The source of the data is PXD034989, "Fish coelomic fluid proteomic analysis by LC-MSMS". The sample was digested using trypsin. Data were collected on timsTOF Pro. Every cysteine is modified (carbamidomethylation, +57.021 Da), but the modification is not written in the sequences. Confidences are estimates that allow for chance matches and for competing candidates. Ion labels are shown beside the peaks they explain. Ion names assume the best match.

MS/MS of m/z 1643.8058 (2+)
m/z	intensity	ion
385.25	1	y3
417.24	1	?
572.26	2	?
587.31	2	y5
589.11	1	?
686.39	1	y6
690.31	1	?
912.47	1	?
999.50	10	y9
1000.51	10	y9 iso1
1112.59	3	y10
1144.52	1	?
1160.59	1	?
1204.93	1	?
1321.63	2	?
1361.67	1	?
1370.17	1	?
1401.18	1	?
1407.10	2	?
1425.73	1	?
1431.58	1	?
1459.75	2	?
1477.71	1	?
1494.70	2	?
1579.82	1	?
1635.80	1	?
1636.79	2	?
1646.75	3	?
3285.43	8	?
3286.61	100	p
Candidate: VEDNITGEDGLCIIVSCVVTIPESVSDPIR (confidence 60%) or something else (confidence 40%)
Precursor neutral mass: 3285.597 Da